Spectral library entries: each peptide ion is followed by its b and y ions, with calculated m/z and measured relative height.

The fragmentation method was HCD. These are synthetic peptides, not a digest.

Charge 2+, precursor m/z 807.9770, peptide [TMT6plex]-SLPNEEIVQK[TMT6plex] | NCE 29
317.20   27 <b1> / 376.28   24 <y1> / 430.29   100 <b2> / 504.33   27 <y2> / 593.34   7 <y8^2+>
603.40   20 <y3> / 641.38   6 <b4> / 649.88   9 <y9^2+> / 716.49   13 <y4> / 770.42   14 <b5>
845.53   17 <y5> / 899.47   16 <b6> / 974.57   4 <y6> / 1012.55   15 <b7> / 1088.61   4 <y7>
1111.62   16 <b8> / 1185.67   86 <y8> / 1239.68   12 <b9> / 1298.75   12 <y9>

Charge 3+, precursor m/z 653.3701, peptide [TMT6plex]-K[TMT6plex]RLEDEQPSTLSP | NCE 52
116.07   100 <y1> / 203.10   30 <y2> / 294.22   3 <b1^2+> / 372.27   4 <b2^2+> / 493.33   8 <b4^2+>
550.85   61 <b5^2+> / 587.43   5 <b1> / 615.37   20 <b6^2+> / 679.40   9 <b7^2+> / 727.92   2 <b8^2+>
743.53   1 <b2> / 771.44   2 <b9^2+> / 1100.68   5 <b5> / 1229.73   1 <b6> / 1357.78   2 <b7>

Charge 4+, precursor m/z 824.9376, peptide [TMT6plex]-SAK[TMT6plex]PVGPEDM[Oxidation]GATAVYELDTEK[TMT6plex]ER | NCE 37
175.12   44 <y1> / 304.16   3 <y2> / 317.20   10 <b1> / 331.21   17 <y3^2+> / 373.25   56 <b3^2+>
388.24   10 <b2> / 395.73   3 <y4^2+> / 421.78   7 <b4^2+> / 446.26   98 <y5^2+> / 471.31   64 <b5^2+>
499.82   50 <b6^2+> / 503.77   7 <y6^2+> / 548.35   2 <b7^2+> / 560.31   27 <y7^2+> / 612.87   33 <b8^2+>
624.84   7 <y8^2+> / 661.42   9 <y3> / 670.38   100 <b9^2+> / 706.37   23 <y9^2+> / 743.90   12 <b10^2+>
745.50   27 <b3> / 755.90   14 <y10^2+> / 767.04   2 <y18^3+> / 772.41   15 <b11^2+> / 790.46   6 <y4>
791.42   28 <y11^2+> / 807.93   13 <b12^2+> / 819.07   12 <y20^3+> / 841.94   22 <y12^2+> / 858.46   14 <b13^2+>
877.46   12 <y13^2+> / 891.51   28 <y5> / 893.97   14 <b14^2+> / 905.97   30 <y14^2+> / 941.62   12 <b5>
943.51   10 <b15^2+> / 979.49   7 <y15^2+> / 998.64   9 <b6> / 1006.54   17 <y6> / 1037.00   3 <y16^2+>
1041.54   6 <b23^3+> / 1089.56   3 <b17^2+> / 1119.62   16 <y7> / 1178.56   3 <y19^2+> / 1248.66   15 <y8>
1276.62   5 <y21^2+> / 1411.73   28 <y9> / 1510.80   9 <y10> / 1581.83   6 <y11> / 1682.88   2 <y12>

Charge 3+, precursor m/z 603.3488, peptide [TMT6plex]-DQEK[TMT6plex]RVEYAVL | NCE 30
132.10   41 <y1> / 231.17   26 <y2> / 345.20   56 <b1> / 473.26   3 <b2> / 480.28   12 <b4^2+>
558.33   9 <b5^2+> / 602.30   29 <b3> / 607.87   6 <b6^2+> / 668.40   3 <y9^2+> / 672.39   15 <b7^2+>
732.42   56 <y10^2+> / 753.92   29 <b8^2+> / 789.44   100 <b9^2+> / 838.97   44 <b10^2+>

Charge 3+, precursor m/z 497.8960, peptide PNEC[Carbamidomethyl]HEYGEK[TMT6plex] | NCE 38
212.10   16 <b2> / 319.62   22 <b5^2+> / 341.15   7 <b3> / 376.28   49 <y1> / 384.14   23 <b6^2+>
496.26   18 <y6^2+> / 501.18   11 <b4> / 505.32   21 <y2> / 562.34   100 <y3> / 576.27   13 <y7^2+>
638.24   11 <b5> / 640.79   5 <y8^2+> / 697.81   22 <y9^2+> / 725.40   72 <y4> / 767.28   6 <b6>
854.45   30 <y5> / 991.50   7 <y6> / 1151.54   3 <y7>